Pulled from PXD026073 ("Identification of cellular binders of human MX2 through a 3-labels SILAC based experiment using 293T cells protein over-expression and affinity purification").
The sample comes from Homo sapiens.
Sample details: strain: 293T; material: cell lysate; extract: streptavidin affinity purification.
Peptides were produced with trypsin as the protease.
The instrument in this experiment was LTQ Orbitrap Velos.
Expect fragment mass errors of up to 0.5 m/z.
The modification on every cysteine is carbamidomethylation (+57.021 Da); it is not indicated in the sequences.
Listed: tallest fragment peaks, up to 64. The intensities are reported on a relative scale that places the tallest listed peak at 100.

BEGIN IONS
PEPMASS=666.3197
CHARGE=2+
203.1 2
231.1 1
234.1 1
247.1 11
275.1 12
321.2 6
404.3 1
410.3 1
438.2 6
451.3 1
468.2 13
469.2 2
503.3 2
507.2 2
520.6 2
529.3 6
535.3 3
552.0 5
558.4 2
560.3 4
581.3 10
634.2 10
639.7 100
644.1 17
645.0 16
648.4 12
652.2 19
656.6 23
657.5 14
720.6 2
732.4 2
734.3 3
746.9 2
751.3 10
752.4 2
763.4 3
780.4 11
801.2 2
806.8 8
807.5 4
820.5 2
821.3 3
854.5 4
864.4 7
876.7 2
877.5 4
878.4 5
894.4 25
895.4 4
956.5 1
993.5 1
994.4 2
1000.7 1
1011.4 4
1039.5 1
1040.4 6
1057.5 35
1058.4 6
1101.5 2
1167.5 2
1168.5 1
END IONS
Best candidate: (+26)-TFYNQAIM(ox)SSK [55%]
Measured neutral mass: 1330.625 Da
Labelled peaks: 234.1 = y2, 247.1 = a2, 275.1 = b2, 321.2 = y3, 438.2 = b3, 468.2 = y4, 469.2 = y4 isotope, 529.3 = y9++, 535.3 = b4-NH3, 581.3 = y5, 634.2 = y6-H2O, 652.2 = y6, 734.3 = b6-NH3, 751.3 = b6, 752.4 = b6 isotope, 763.4 = y7-NH3, 780.4 = y7, 864.4 = b7, 877.5 = y8-NH3, 894.4 = y8, 895.4 = y8 isotope, 994.4 = b8-NH3, 1011.4 = b8, 1039.5 = y9-H2O, 1040.4 = y9-NH3, 1057.5 = y9, 1058.4 = y9 isotope, 1167.5 = b10-H2O